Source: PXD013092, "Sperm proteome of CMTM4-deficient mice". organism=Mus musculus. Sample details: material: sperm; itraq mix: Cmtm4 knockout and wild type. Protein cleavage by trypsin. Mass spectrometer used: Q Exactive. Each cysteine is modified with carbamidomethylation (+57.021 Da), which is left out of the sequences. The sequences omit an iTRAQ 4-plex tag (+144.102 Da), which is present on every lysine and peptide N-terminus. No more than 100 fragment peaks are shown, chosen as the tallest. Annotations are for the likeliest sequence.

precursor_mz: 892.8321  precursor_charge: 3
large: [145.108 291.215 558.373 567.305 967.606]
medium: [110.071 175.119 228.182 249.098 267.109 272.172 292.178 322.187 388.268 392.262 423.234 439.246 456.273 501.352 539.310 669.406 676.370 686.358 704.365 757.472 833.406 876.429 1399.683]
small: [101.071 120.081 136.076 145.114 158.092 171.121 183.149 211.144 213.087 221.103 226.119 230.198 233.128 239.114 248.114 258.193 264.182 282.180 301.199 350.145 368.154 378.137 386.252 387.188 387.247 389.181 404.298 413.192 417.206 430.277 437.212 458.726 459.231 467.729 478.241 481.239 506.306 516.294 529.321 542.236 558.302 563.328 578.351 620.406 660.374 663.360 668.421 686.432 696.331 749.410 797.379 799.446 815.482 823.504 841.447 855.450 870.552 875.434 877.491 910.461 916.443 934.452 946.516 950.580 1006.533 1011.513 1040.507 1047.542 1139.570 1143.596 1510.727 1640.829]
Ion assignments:
m/z 101.071: immonium Q
m/z 110.071: immonium H
m/z 120.081: immonium F
m/z 145.108: cleaved tag
m/z 183.149: int PL-28
m/z 211.144: int PL
m/z 239.114: int HE-28
m/z 249.098: int HE-18
m/z 264.182: a1
m/z 267.109: int HE
m/z 282.180: int PLA
m/z 291.215: y1
m/z 292.178: b1
m/z 350.145: int HET-18
m/z 368.154: int HET
m/z 387.247: int NK
m/z 404.298: y2
m/z 413.192: int FQH
m/z 417.206: b5^2+
m/z 439.246: b2
m/z 458.726: b6-18^2+
m/z 467.729: b6^2+
m/z 481.239: int HETL
m/z 501.352: y3
m/z 516.294: int ENK
m/z 539.310: a3
m/z 542.236: int FQHE
m/z 558.373: y4
m/z 567.305: b3
m/z 620.406: y9^2+
m/z 663.360: int FENK
m/z 669.406: y5-17
m/z 676.370: a4
m/z 686.358: b4-18
m/z 686.432: y5
m/z 704.365: b4
m/z 757.472: y6
m/z 815.482: y12^2+
m/z 833.406: b5
m/z 855.450: b11^2+
m/z 870.552: y7
m/z 916.443: b6-18
m/z 934.452: b6
m/z 950.580: y8-17
m/z 967.606: y8
m/z 1047.542: b7
Possible peptides:
* FFQHETLFENKPLAQGPLK, 99%
Monoisotopic mass: 2675.4801 Da; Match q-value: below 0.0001